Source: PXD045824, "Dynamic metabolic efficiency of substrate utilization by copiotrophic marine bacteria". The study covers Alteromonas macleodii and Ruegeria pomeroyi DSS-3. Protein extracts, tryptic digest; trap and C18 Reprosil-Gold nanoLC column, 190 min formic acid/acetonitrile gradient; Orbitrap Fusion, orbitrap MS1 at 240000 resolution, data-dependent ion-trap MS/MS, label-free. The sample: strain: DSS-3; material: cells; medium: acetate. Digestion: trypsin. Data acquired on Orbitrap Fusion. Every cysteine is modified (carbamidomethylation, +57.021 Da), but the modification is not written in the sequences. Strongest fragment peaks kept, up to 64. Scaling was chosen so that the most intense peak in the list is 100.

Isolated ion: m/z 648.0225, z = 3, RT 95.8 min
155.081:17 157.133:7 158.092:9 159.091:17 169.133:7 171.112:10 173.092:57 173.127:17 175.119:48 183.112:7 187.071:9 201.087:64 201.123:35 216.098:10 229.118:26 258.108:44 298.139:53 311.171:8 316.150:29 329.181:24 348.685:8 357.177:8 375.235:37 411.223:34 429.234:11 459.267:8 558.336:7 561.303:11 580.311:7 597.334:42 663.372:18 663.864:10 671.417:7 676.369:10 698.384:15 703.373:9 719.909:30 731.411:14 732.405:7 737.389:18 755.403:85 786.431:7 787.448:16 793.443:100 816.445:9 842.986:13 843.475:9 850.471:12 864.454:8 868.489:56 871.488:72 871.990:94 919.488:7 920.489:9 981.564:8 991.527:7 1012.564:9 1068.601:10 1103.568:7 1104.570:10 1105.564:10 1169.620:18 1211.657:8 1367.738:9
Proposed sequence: AEGVFLRPQGGVGLADSLR
Estimated confidence: 0.99
Mods: none | Share of listed intensity explained: 59% | Bond coverage: 10 of 18 | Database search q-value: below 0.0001 | Protein match: Histidinol-phosphate aminotransferase (hisC, Q5LSR9) | Location: 317-335 | Measured neutral mass: 1941.046 Da | Residues whose order the peaks leave open: A1-E2, P8-V12, G13-L14, A15-D16, S17-L18
Fragment assignments: 158.092: y1-NH3, 171.112: int(GL), 173.092: a2, 173.127: int(SL-CO), 175.119: y1, 183.112: int(SL-H2O), 187.071: int(EG), 201.087: b2, 201.123: int(SL), 258.108: b3, 298.139: int(DSL-H2O), 316.150: int(DSL), 329.181: y6-NH3++, 357.177: b4, 375.235: y3, 561.303: y5, 663.372: y13++, 719.909: y14++, 731.411: y7, 793.443: y15++, 842.986: y16++, 871.488: y17++, 871.990: y17++ 13C, 1169.620: y12, 1211.657: b12